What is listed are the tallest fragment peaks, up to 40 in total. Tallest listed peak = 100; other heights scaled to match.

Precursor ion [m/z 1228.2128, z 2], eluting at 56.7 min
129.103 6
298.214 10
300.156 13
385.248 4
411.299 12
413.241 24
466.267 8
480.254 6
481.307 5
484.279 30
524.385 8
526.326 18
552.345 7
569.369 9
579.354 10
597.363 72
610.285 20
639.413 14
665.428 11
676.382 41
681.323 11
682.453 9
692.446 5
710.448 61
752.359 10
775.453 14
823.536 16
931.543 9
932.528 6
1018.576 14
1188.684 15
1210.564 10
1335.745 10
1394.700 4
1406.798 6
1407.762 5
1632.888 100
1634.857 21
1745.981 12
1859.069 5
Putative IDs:
1. IADLLALLPEAFGLSGVVPVFTGR 0.99
Chemical formula: C116H187N27O31
Error: +9.1 ppm
Bond coverage: 14 of 23
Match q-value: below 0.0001
Protein match: NAD-dependent epimerase/dehydratase family protein (DVU_2996, Q726W0)
Protein positions: 237-260
Stretches of unproven order: I1-D3, P9-E10, G13-L14, G16-V17, P19-V20, F21-R24
Ion assignments: y4 480.254, y6 676.382, y7 775.453, y9 931.543, y10 1018.576, y12 1188.684, y13 1335.745, y14 1406.798, y16 1632.888, y17 1745.981, y18 1859.069, b3 300.156, b4 413.241, b5 526.326, b6 597.363, b7 710.448, b8 823.536, b6-H2O 579.354, b7-H2O 692.446, a4 385.248, a6 569.369, a7 682.453, internal LLA 298.214, internal LLAL 411.299

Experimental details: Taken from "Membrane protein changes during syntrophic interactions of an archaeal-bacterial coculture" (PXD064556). Species in the dataset: Nitratidesulfovibrio vulgaris str. Hildenborough and Methanococcus maripaludis S2. Experimental condition: material: whole cells; medium: CCMA medium, anaerobic, 37 °C; time: stationary phase. The proteins underwent trypsin digestion. Fragment spectra were generated by HCD and measured on Orbitrap Exploris 480.